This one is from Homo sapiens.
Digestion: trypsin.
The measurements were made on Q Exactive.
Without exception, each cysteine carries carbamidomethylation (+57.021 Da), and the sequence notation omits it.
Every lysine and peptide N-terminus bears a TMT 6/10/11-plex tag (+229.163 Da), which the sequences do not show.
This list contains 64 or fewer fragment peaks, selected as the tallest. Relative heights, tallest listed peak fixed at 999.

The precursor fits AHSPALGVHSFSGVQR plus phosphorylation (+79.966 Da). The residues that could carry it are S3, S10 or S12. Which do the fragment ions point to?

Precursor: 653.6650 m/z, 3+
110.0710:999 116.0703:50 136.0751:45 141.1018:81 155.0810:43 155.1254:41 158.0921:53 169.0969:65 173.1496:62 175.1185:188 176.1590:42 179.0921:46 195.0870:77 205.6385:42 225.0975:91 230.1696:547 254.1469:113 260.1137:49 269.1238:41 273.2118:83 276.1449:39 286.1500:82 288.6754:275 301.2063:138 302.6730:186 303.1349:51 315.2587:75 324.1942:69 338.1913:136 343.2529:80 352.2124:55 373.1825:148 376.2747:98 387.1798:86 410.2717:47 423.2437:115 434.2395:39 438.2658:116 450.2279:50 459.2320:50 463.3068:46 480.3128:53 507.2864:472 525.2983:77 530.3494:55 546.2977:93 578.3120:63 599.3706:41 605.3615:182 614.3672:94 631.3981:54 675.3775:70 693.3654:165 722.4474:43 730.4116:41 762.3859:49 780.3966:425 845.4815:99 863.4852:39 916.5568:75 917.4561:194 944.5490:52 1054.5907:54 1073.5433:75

The evidence from b(5)++ at 387.1798, y(7)+ at 780.3966 and y(8)+ at 917.4561 fits S3 and not S10. S3 fits y(6)+ at 693.3654, y(7)+ at 780.3966 and y(8)+ at 917.4561; the alternative, S12, fails to. The modification lies on S3, hence AHS(+79.97)PALGVHSFSGVQR.

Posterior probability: 99%
Interpreted peaks:
175.1185 → y(1)+ +R
546.2977 → y(5)+
693.3654 → y(6)+ +F
780.3966 → y(7)+ +S
917.4561 → y(8)+ +H
459.2320 → y(8)++
1073.5433 → y(10)+ +GV
301.2063 → b(1)+ +A
438.2658 → b(2)+ +H
303.1349 → b(3)++ +S(+79.97)
387.1798 → b(5)++ +PA
158.0921 → y(1)-NH3+
286.1500 → y(2)-NH3+
762.3859 → y(7)-H2O+
450.2279 → y(8)-H2O++
507.2864 → b(3)-H3PO4+
254.1469 → b(3)-H3PO4++
302.6730 → b(4)-H3PO4++
675.3775 → b(5)-H3PO4+
338.1913 → b(5)-H3PO4++
845.4815 → b(7)-H3PO4+
423.2437 → b(7)-H3PO4++
944.5490 → b(8)-H3PO4+
273.2118 → a(1)+
410.2717 → a(2)+
141.1018 → int(PA-CO)
169.0969 → int(PA)
225.0975 → int(HS)
110.0710 → imm. H
230.1696 → cleaved tag